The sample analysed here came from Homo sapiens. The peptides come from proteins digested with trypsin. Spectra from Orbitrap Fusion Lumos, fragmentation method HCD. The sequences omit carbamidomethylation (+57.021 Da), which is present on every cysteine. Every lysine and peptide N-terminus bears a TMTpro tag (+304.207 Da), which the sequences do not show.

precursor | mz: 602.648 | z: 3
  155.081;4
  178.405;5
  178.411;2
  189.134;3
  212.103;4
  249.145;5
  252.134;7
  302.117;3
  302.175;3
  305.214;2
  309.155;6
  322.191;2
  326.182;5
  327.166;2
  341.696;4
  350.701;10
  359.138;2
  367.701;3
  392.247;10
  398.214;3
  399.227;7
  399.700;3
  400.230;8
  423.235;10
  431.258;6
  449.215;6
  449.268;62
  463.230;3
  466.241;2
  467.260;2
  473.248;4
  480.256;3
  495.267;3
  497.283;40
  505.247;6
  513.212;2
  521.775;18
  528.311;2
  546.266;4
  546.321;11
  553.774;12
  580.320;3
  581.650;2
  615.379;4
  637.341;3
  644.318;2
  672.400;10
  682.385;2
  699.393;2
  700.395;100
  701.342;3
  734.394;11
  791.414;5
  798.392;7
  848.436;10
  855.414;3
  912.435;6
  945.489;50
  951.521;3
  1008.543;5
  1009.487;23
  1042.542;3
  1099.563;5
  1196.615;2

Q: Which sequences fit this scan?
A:
- SGPPGPPGGPGM(+15.99)PPGGR(+14.02) [90%]

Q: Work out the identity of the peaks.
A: internal-GP 155.081 | y1 189.134 | internal-PGG 212.103 | y5^2 249.145 | internal-GPP 252.134 | internal-PGM(+15.99) 302.117 | tag ion 305.214 | internal-GPPG 309.155 | internal-GPGM(+15.99) 359.138 | y8-CH4SO^2 367.701 | b1 392.247 | y8^2 399.700 | y4 400.230 | b2-H2O 431.258 | b2 449.268 | internal-PGPPGG 463.230 | y11-CH4SO^2 473.248 | y5-NH3 480.256 | y5 497.283 | y11^2 505.247 | internal-PGGPGM(+15.99) 513.212 | y12-CH4SO^2 521.775 | b3-H2O 528.311 | b3 546.321 | y12^2 553.774 | y6-CH4SO 580.320 | y7-CH4SO 637.341 | y6 644.318 | a5 672.400 | b5-H2O 682.385 | b5 700.395 | y7 701.342 | y8-CH4SO 734.394 | y9-CH4SO 791.414 | y8 798.392 | y10-CH4SO 848.436 | y9 855.414 | y10 912.435 | y11-CH4SO 945.489 | b8 951.521 | b9 1008.543 | y11 1009.487 | y12-CH4SO 1042.542 | y13-CH4SO 1099.563 | y14-CH4SO 1196.615

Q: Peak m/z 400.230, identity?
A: The identity of the m/z 400.230 peak is y4: the last 4 residues (PGGR), charge 1+.

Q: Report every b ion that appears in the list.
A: b1, b2, b3, b5, b8 and b9.